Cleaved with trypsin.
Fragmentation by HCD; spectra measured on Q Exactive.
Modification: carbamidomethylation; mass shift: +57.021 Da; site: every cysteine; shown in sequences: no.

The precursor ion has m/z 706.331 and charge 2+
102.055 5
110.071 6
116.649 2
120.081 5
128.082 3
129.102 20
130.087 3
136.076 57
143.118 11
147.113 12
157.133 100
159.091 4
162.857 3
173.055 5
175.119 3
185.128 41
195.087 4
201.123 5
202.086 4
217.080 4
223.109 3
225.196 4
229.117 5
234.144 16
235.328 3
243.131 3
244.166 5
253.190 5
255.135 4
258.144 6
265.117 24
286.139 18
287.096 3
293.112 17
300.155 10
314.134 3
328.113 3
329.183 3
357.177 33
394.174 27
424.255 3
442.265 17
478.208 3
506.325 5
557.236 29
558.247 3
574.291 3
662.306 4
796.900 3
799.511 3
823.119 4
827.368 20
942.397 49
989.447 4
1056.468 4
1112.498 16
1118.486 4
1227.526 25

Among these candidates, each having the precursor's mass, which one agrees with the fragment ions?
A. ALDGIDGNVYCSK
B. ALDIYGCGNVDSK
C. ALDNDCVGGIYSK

Option A. Count of matched b and y ions: 11 for A, 6 for B and 6 for C.

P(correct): 0.99
What each peak is:
- 147.11: y1
- 234.14: y2
- 394.17: y3
- 557.24: y4
- 827.37: y7
- 942.40: y8
- 1112.50: y10
- 1227.53: y11
- 185.13: b2
- 300.16: b3
- 357.18: b4
- 129.10: y1-H2O
- 130.09: y1-NH3
- 157.13: a2
- 329.18: a4
- 173.06: int. DG
- 201.12: int. LD-CO
- 229.12: int. LD
- 286.14: int. LDG
- 287.10: int. DGN
- 136.08: Y immonium